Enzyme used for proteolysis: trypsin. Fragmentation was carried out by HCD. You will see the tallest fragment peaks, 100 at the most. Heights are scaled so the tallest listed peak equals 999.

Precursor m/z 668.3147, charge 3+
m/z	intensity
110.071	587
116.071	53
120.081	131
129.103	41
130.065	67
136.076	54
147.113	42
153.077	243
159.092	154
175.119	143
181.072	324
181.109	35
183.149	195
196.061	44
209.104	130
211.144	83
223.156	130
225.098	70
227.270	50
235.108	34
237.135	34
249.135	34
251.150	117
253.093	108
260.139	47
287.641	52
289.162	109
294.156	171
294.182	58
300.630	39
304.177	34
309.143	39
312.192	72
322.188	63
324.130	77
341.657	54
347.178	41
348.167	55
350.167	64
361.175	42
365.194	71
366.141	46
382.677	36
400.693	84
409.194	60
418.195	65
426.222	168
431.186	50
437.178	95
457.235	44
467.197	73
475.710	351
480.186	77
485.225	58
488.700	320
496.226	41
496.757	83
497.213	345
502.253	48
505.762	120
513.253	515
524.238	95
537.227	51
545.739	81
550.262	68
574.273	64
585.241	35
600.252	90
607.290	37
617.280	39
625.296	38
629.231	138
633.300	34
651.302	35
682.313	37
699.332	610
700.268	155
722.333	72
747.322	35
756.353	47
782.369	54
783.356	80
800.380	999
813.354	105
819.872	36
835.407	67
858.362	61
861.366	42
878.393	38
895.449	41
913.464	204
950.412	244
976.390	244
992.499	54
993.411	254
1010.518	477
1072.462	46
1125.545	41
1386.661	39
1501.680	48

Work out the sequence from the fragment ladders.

The precursor at m/z 668.3147, charge 3+, has a neutral mass of 2001.922 Da.

y series (read from the C-terminus; start 19.018, water plus a proton):
y1 175.119: +156.101 = R
y2 289.162: +114.043 = N
y3 426.222: +137.060 = H
y4 513.253: +87.031 = S
y5 699.332: +186.079 = W
y6 800.380: +101.048 = T
y7 913.464: +113.084 = L/I
y8 1010.518: +97.054 = P
y9 1125.545: +115.027 = D
y11 1386.661: +261.116 = a gap that may be F + N (this step gives no order)
y12 1501.680: +115.019 = D
MH+ - last y ion: 501.25 = residues not identified by this step

b ions in order from the N-terminus, measured from a proton (1.007):
b1 181.072: +180.065 = H with the terminal +43.01
b2 294.156: +113.084 = L/I
b3 365.194: +71.038 = A
b4 502.253: +137.059 = H
b5 617.280: +115.027 = D
b7 878.393: +261.113 = a gap that may be F + N (this step gives no order)
b8 993.411: +115.018 = D

Sequence with mass gaps: (+43.01)-HLAHD[261.113 Da]DPLTWSHNR. L is written for L/I.

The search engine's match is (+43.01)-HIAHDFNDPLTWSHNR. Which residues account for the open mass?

261.113 = FN (calculated 261.111)
The peptide's calculated mass is 2001.919 Da.

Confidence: 0.85
Fragment assignments: 800.380 [y6], 699.332 [y5], 110.071 [imm(H)], 513.253 [y4], 1010.518 [y8], 497.213 [b8^2+], 181.072 [b1], 488.700 [b8-NH3^2+], 993.411 [b8], 976.390 [b8-NH3], 153.077 [a1], 913.464 [y7], 183.149 [int PL-CO], 294.156 [b2], 426.222 [y3], 159.092 [imm(W)], 175.119 [y1], 120.081 [imm(F)], 209.104 [int AH], 505.762 [y8^2+], 289.162 [y2], 253.093 [int HD], 400.693 [y6^2+], 211.144 [int PL], 496.757 [y8-H2O^2+], 545.739 [b9^2+], 783.356 [y6-NH3], 324.130 [int AHD], 312.192 [int PLT], 365.194 [b3], 225.098 [int SH], 350.167 [y5^2+], 322.188 [int IAH], 409.194 [y3-NH3], 294.182 [int PLT-H2O], 992.499 [y8-H2O], 341.657 [y5-NH3^2+], 782.369 [y6-H2O], 537.227 [b9-NH3^2+], 431.186 [b7-NH3^2+], 502.253 [b4], 1501.680 [y12], 1072.462 [b9-H2O], 457.235 [y7^2+], 861.366 [b7-NH3], 895.449 [y7-H2O], 496.226 [y4-NH3], 1125.545 [y9], 617.280 [b5], 1386.661 [y11], 309.143 [b5^2+], 878.393 [b7], 382.677 [b6^2+], 819.872 [y13^2+], 181.109 [int AH-CO]